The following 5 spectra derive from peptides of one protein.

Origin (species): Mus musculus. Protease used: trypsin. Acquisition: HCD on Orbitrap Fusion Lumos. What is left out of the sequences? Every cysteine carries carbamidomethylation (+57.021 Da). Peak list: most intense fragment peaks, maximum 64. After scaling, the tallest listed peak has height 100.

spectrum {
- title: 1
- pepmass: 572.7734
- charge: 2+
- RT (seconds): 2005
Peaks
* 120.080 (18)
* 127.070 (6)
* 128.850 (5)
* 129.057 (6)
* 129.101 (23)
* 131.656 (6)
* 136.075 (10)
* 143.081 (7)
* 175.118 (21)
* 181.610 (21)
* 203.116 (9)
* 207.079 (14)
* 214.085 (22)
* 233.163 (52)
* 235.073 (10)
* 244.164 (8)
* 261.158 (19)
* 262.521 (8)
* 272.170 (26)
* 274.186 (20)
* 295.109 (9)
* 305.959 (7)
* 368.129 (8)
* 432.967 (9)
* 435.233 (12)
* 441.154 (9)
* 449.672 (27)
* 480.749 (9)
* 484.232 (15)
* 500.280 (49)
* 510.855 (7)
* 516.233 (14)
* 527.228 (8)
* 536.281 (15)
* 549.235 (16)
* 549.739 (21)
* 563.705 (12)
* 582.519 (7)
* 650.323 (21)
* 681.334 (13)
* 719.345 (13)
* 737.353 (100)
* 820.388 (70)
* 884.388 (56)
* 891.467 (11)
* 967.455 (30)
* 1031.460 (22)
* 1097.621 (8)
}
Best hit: IFM[+15.9949]SNTYPR (almost certain)
Assigned peaks:
- imm. F, 120.080
- imm. Y, 136.075
- y1, 175.118
- internal M[+15.9949]S-CO, 207.079
- a2, 233.163
- internal M[+15.9949]S, 235.073
- b2, 261.158
- y2, 272.170
- internal FM[+15.9949], 295.109
- y3, 435.233
- y8-CH4SO^2, 484.232
- y8^2, 516.233
- y4, 536.281
- y5, 650.323
- y6-H2O, 719.345
- y6, 737.353
- y7-CH4SO, 820.388
- y7, 884.388
- y8-CH4SO, 967.455
- y8, 1031.460

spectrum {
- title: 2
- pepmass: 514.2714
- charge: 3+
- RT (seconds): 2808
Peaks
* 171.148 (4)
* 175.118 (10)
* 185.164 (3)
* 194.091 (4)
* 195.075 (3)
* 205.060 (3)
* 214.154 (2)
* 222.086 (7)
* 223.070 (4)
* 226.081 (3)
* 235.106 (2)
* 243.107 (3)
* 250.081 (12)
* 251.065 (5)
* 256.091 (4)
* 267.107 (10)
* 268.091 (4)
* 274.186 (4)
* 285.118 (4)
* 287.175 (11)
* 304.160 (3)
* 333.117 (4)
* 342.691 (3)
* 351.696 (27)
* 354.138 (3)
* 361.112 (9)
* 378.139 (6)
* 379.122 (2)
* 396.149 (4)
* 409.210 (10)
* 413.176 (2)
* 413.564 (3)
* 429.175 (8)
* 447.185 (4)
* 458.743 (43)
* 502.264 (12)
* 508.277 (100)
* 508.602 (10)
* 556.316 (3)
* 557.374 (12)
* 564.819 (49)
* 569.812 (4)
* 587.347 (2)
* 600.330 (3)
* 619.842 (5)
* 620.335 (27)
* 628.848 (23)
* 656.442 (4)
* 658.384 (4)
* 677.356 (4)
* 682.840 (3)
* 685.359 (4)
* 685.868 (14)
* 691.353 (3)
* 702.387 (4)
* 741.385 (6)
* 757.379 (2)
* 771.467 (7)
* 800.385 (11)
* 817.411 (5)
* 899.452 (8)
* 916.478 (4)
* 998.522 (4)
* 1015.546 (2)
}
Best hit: [+42.0106]-QNQIVVDEIRER (highly likely)
Assigned peaks:
- y1, 175.118
- internal NQ, 243.107
- b2-H2O, 267.107
- b2-NH3, 268.091
- b2, 285.118
- y4^2, 287.175
- y2, 304.160
- y5-H2O^2, 342.691
- y5^2, 351.696
- b3-NH3, 396.149
- y6^2, 409.210
- b3, 413.176
- y7^2, 458.743
- y8^2, 508.277
- y4-NH3, 556.316
- y9^2, 564.819
- y10-H2O^2, 619.842
- y10-NH3^2, 620.335
- y10^2, 628.848
- y11-NH3^2, 677.356
- y5-NH3, 685.359
- y11^2, 685.868
- y5, 702.387
- y6-NH3, 800.385
- y6, 817.411
- y7-NH3, 899.452
- y7, 916.478
- y8-NH3, 998.522
- y8, 1015.546

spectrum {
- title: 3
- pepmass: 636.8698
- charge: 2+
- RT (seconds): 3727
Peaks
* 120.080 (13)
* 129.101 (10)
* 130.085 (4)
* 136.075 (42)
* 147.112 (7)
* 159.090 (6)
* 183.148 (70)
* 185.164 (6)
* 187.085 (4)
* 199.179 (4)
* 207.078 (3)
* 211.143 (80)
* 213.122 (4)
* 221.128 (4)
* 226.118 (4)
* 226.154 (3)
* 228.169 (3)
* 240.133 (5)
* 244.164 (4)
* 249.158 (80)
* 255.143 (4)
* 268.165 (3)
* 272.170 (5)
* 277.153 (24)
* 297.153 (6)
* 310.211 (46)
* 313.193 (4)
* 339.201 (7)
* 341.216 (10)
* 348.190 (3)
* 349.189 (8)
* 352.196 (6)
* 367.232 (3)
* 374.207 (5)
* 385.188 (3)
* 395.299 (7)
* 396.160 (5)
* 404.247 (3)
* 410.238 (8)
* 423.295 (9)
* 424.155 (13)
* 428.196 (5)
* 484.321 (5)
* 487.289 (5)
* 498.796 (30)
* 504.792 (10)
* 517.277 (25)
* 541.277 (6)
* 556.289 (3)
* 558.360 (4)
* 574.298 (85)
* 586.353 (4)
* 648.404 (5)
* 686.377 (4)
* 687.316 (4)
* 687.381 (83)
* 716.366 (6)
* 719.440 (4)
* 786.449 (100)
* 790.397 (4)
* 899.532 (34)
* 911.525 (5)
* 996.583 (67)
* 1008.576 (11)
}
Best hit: YLPLVLGPAAMK (almost certain)
Assigned peaks:
- y1-H2O, 129.101
- y1-NH3, 130.085
- imm. Y, 136.075
- y1, 147.112
- internal LP-CO, 183.148
- internal LP, 211.143
- internal GPA, 226.118
- internal PAA, 240.133
- a2, 249.158
- internal LGP, 268.165
- b2, 277.153
- internal GPAA, 297.153
- internal PLV, 310.211
- internal LGPA, 339.201
- y3, 349.189
- internal VLGP, 367.232
- b3, 374.207
- internal LPLV, 423.295
- b4, 487.289
- y10^2, 498.796
- y5, 517.277
- a5, 558.360
- y6, 574.298
- b5, 586.353
- y7, 687.381
- y8, 786.449
- y9, 899.532
- y10, 996.583

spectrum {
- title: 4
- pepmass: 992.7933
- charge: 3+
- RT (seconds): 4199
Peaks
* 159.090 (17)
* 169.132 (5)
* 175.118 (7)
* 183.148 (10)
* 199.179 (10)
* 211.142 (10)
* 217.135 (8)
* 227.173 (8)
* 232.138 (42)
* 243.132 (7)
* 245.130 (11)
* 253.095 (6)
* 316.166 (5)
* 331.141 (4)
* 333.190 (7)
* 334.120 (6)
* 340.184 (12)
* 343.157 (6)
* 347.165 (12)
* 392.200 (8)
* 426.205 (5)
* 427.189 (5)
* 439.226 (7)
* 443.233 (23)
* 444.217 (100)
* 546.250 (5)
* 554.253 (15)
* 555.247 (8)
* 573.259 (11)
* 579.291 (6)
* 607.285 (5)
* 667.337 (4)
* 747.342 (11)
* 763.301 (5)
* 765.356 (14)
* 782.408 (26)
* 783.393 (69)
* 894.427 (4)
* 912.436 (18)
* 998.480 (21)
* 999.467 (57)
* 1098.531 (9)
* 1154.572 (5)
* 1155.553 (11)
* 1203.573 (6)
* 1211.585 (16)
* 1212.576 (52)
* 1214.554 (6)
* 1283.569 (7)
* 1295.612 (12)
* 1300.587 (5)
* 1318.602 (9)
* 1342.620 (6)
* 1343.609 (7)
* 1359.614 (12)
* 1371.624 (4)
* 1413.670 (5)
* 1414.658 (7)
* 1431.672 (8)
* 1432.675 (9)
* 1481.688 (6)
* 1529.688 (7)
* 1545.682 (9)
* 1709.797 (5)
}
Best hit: LMAQYGTPNNIDIWM[+15.9949]GGVSEPLEPN[+0.9840]GR (highly likely)
Assigned peaks:
- imm. W, 159.090
- y1, 175.118
- internal PL-CO, 183.148
- internal PL, 211.142
- a2, 217.135
- y2, 232.138
- internal LE, 243.132
- b2, 245.130
- b3, 316.166
- internal MAQ, 331.141
- internal WM[+15.9949], 334.120
- internal EPL, 340.184
- internal NID, 343.157
- y3, 347.165
- y7^2, 392.200
- y4-H2O, 426.205
- y4-NH3, 427.189
- internal PNNI, 439.226
- y4, 444.217
- internal PNNID, 554.253
- y5-H2O, 555.247
- y5, 573.259
- a5, 579.291
- b5, 607.285
- internal PNNIDI, 667.337
- b7-H2O, 747.342
- b7, 765.356
- y7, 783.393
- y8-H2O, 894.427
- y8, 912.436
- y9, 999.467
- y10, 1098.531
- y11, 1155.553
- b11, 1203.573
- y12, 1212.576
- y13-CH4SO, 1295.612
- b12-H2O, 1300.587
- b12, 1318.602
- y13, 1359.614
- b13-H2O, 1413.670
- b13-NH3, 1414.658
- b13, 1431.672
- b13 isotope, 1432.675
- y14-CH4SO, 1481.688
- y14, 1545.682
- y16-CH4SO, 1709.797

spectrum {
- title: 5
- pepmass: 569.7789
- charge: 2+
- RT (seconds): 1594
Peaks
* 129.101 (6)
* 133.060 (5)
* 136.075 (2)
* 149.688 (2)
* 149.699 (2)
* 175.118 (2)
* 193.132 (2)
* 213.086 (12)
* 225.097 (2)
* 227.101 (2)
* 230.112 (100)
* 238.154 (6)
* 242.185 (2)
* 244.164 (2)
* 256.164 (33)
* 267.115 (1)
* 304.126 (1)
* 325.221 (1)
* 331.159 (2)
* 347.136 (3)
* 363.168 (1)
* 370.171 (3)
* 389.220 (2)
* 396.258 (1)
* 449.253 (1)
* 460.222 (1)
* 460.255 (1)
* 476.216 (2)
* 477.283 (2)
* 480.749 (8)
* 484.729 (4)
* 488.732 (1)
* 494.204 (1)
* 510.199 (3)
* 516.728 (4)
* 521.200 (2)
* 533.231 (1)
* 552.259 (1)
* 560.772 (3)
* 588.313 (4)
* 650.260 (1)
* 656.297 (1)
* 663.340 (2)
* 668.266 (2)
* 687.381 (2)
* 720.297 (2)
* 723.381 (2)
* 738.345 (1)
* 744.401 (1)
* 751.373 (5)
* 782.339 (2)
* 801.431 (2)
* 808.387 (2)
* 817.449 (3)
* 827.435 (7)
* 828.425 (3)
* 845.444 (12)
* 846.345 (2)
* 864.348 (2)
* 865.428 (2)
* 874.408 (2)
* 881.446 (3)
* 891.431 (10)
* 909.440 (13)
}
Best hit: KLM[+15.9949]AQYGTPN (almost certain)
Assigned peaks:
- y1, 133.060
- imm. Y, 136.075
- y2-NH3, 213.086
- y2, 230.112
- b2, 242.185
- b3-CH4SO, 325.221
- y3, 331.159
- internal M[+15.9949]AQ, 347.136
- y4-H2O, 370.171
- b3, 389.220
- b4-CH4SO, 396.258
- internal LM[+15.9949]AQ, 460.222
- b4, 460.255
- internal M[+15.9949]AQY, 510.199
- y5-H2O, 533.231
- precursor-H2O^2, 560.772
- b5, 588.313
- b6-CH4SO, 687.381
- a6, 723.381
- b7-CH4SO, 744.401
- b6, 751.373
- b7, 808.387
- b8-CH4SO, 845.444
- a8, 881.446
- b8-H2O, 891.431
- b8, 909.440

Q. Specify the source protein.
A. Myeloperoxidase (Mpo, P11247).

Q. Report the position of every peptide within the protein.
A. YLPLVLGPAAMK (436-447), QNQIVVDEIRER (534-545), KLMAQYGTPN (603-612), LMAQYGTPNNIDIWMGGVSEPLEPNGR (604-630), IFMSNTYPR (691-699).

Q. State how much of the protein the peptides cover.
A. Covered residues: 61/718 (8%).